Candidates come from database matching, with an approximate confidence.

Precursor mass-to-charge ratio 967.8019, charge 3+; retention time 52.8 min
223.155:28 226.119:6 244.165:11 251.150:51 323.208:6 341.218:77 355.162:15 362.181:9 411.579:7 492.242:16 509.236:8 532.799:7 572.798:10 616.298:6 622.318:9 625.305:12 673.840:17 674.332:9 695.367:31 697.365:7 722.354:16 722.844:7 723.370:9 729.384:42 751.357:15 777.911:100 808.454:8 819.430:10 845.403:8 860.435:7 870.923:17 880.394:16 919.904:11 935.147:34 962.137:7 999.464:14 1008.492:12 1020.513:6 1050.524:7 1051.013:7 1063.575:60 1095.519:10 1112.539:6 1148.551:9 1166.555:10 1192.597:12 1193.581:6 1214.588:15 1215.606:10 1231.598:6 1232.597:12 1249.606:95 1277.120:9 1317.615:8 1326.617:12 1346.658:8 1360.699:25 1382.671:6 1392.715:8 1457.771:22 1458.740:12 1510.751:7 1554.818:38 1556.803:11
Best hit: HLEELEEKSAT(ph)PPPAEPASLPQEPPK, likely; else HLEELEEKS(ph)ATPPPAEPASLPQEPPK, long shot
Too few site-determining ions to place the modification firmly.
Taxon: Mus musculus
Measured neutral mass: 2900.384 Da
Peak identities (first sequence):
  223.155 a2
  226.119 internal PQ
  244.165 y2
  251.150 b2
  323.208 y3-18
  341.218 y3
  355.162 internal PQE
  362.181 b3-18
  492.242 internal PPPAE
  509.236 b4
  622.318 b5
  625.305 b11-98^2
  673.840 b12-98^2
  695.367 y6
  722.354 b13-98^2
  723.370 a6
  729.384 y14^2
  751.357 b6
  777.911 y15^2
  808.454 y7
  819.430 y16-98^2
  870.923 b16-98^2
  880.394 b7
  919.904 b16^2
  935.147 p-98^3
  962.137 p-17^3
  1008.492 b8
  1063.575 y10
  1095.519 b9
  1148.551 b10-18
  1166.555 b10
  1249.606 b11-98
  1277.120 y24-98^2
  1317.615 y24-17^2
  1346.658 b12-98
  1360.699 y13
  1382.671 y25^2
  1457.771 y14
  1554.818 y15

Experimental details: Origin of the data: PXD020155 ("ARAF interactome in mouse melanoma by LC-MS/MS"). Organism(s): Mus musculus. Sample conditions: strain: NRAS-mutated mouse melanoma cells; material: cultured melanoma cells; medium: HAM F-12 with 10% fetal bovine serum; extract: anti-ARAF immunoprecipitation, on-bead tryptic digest. The sample was digested using trypsin. For these measurements the instrument was Q Exactive HF-X and fragmentation was done by HCD.